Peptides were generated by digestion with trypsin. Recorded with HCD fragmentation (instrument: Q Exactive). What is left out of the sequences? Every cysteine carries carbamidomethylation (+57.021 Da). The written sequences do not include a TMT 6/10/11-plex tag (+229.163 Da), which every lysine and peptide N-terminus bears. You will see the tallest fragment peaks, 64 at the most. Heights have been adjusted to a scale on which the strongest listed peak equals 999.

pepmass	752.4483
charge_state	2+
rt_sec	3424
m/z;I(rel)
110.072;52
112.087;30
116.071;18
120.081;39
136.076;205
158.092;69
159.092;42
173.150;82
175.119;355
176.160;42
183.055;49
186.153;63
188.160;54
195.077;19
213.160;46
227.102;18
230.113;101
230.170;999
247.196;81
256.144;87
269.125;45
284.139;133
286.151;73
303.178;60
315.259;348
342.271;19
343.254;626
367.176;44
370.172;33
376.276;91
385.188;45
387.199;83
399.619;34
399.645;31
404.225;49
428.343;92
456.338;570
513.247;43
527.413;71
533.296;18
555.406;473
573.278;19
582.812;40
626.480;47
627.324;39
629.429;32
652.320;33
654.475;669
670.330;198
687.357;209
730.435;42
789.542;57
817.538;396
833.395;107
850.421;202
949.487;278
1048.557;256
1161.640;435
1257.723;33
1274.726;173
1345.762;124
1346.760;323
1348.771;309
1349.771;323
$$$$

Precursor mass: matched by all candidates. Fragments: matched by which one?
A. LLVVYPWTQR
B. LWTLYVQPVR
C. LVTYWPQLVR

Answer: A (LLVVYPWTQR). The b and y ions that match come to 13 for A, 3 for B and 3 for C.

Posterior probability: 0.99
Assigned peaks: cleaved tag 230.170; b4 654.475; b1 343.254; b2 456.338; b3 555.406; y9 1161.640; b5 817.538; y1 175.119; a1 315.259; y7 949.487; y8 1048.557; y5 687.357; imm(Y) 136.076; y6 850.421; y5-NH3 670.330; int PW 284.139; y6-NH3 833.395; int TQ 230.113; a2 428.343; int PW-CO 256.144; y3-NH3 387.199; y2-NH3 286.151; a3 527.413; y1-NH3 158.092; y2 303.178; a5 789.542; y3 404.225; a4 626.480; int LV 213.160; int PWT 385.188; int PWT-H2O 367.176; int PWTQ 513.247; imm(W) 159.092; imm(R-NH3) 112.087; y4-NH3 573.278